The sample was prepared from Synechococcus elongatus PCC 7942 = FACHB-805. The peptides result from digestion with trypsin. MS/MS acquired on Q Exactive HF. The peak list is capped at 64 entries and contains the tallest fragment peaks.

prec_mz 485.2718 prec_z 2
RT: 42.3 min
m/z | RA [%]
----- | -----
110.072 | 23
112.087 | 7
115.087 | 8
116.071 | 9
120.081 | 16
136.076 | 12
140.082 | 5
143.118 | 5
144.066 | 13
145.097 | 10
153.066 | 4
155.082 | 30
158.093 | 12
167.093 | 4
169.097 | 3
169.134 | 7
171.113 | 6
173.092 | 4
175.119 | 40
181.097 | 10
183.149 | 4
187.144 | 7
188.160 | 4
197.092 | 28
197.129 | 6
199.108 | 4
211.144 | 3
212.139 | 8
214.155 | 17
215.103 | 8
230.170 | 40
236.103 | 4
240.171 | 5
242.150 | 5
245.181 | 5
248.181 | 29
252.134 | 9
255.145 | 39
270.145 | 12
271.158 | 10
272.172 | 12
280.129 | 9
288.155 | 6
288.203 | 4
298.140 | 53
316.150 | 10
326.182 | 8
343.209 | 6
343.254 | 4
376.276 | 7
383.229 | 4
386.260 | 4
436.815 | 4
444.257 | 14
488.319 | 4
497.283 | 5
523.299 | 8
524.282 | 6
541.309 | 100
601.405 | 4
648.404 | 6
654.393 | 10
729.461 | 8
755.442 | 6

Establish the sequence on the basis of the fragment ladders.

The precursor appears at m/z 485.2718 with charge 2+; its neutral mass is 968.529 Da.

y series, read from the C-terminus, starting from water plus a proton (19.018):
y1 175.119: +156.101 = R
y2 272.172: +97.053 = P
y3 343.209: +71.037 = A
y4 444.257: +101.048 = T
y5 541.309: +97.052 = P
y6 654.393: +113.084 = L/I
y7 755.442: +101.049 = T
What remains between the final y ion and the whole peptide (MH+)? 214.09 = possibly D + V

The b ladder begins at 1.007 (a proton) and is read from the N-terminus:
b1 144.066: +143.059 = T with the terminal +42.01
b2 215.103: +71.037 = A
b3 316.150: +101.047 = T

The matched peptide reads (ac)-TATLPTAPR and has a calculated mass of 968.529 Da. The ladders do not distinguish L from I.

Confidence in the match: 0.99
Marked peaks: 541.31 (y5) | 298.14 (b3-H2O) | 175.12 (y1) | 255.15 (y2-NH3) | 155.08 (internal AT-H2O) | 197.09 (b2-H2O) | 444.26 (y4) | 144.07 (b1) | 272.17 (y2) | 158.09 (y1-NH3) | 270.15 (internal PTA) | 271.16 (y5^2) | 654.39 (y6) | 181.10 (internal PT-H2O) | 145.10 (internal AT-CO) | 316.15 (b3) | 116.07 (a1) | 252.13 (internal PTA-H2O) | 523.30 (y5-H2O) | 215.10 (b2) | 326.18 (y3-NH3) | 112.09 (R-NH3 immonium) | 524.28 (y5-NH3) | 343.21 (y3) | 171.11 (internal PT-CO) | 288.16 (a3) | 755.44 (y7) | 383.23 (internal ATLP) | 183.15 (internal LP-CO) | 199.11 (internal PT) | 173.09 (internal AT) | 169.10 (internal AP) | 211.14 (internal LP)